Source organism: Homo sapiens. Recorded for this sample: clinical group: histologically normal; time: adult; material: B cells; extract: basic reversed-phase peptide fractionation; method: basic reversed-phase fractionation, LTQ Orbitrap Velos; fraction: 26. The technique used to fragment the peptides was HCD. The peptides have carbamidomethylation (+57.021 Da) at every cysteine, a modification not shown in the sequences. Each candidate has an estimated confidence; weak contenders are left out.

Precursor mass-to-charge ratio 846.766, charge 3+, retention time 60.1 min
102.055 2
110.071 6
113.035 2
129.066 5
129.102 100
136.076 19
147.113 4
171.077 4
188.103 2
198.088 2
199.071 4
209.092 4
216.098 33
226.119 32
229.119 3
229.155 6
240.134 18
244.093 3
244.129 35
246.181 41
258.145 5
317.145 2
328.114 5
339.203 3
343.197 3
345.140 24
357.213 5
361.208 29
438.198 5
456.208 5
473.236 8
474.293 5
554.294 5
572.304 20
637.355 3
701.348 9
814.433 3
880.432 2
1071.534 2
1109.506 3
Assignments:
| m/z | ion |
|---|---|
| 246.181 | y2 |
| 361.208 | y3 |
| 474.293 | y4 |
| 637.355 | y5 |
| 216.098 | b2 |
| 345.140 | b3 |
| 473.236 | b4 |
| 572.304 | b5 |
| 701.348 | b6 |
| 814.433 | b7 |
| 1071.534 | b9 |
| 229.155 | y2-NH3 |
| 343.197 | y3-H2O |
| 198.088 | b2-H2O |
| 199.071 | b2-NH3 |
| 328.114 | b3-NH3 |
| 456.208 | b4-NH3 |
| 554.294 | b5-H2O |
| 188.103 | a2 |
| 317.145 | a3 |
| 229.119 | int(VE) |
| 240.134 | int(EK-H2O) |
| 244.093 | int(NE) |
| 244.129 | int(DK) |
| 258.145 | int(EK) |
| 339.203 | int(EKV-H2O) |
| 357.213 | int(EKV) |
| 102.055 | Imm-E |
| 136.076 | Imm-Y |
Interpretation: TNEKVELQELNDRFANYIDKV 99%
Modifications: none
Formula: C111H176N30O38
Calculated mass: 2537.2762 Da
Protein: Vimentin (VIM, P08670)
Location: 101-121
Species: Homo sapiens
Residues the ladder does not order: T1-N2, Q8-E9, L10-N16, K20-V21